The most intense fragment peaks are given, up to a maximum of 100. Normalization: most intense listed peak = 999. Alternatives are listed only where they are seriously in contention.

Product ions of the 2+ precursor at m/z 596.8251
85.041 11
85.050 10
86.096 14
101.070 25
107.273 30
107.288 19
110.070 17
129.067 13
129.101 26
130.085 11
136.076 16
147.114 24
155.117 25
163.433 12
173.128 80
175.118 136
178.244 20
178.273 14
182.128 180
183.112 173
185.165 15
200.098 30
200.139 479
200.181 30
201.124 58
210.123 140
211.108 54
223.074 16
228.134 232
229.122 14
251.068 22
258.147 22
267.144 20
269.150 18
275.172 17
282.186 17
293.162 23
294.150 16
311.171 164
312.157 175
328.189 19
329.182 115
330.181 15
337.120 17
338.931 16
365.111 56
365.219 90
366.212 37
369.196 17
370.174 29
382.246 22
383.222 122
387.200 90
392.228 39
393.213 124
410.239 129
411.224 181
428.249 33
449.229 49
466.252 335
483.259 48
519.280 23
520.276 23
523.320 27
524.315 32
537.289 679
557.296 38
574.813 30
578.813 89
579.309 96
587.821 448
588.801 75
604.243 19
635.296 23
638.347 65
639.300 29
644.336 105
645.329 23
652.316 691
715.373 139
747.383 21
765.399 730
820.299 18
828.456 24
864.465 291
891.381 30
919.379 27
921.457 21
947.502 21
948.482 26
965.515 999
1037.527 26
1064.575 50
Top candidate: QVTVIDAPGHR
Confidence: secure, 99%
Competing matches: none close
PTMs: none | Theoretical neutral mass: 1191.6360 Da | Precursor mass error: -0.3 ppm | Intensity explained: 76% | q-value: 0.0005 | Cleavage: one end was not made by the enzyme
Ions assigned:
  86.096 Imm-L/I
  101.070 a1
  110.070 Imm-H
  173.128 int VT-CO
  175.118 y1
  183.112 int VT-H2O
  200.139 a2
  201.124 int VT
  210.123 b2-H2O
  211.108 b2-NH3
  228.134 b2
  269.150 y5(2+)
  311.171 b3-H2O
  312.157 b3-NH3
  328.189 int VID
  329.182 b3
  369.196 y3
  410.239 b4-H2O
  411.224 b4-NH3
  428.249 b4
  449.229 y4-NH3
  466.252 y4
  483.259 y9(2+)
  523.320 b5-H2O
  524.315 b5-NH3
  537.289 y5
  587.821 prec-H2O(2+)
  635.296 y6-NH3
  638.347 b6-H2O
  652.316 y6
  747.383 y7-H2O
  765.399 y7
  864.465 y8
  947.502 y9-H2O
  948.482 y9-NH3
  965.515 y9
  1064.575 y10

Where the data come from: The digestion used trypsin. The peptide ions were fragmented by HCD.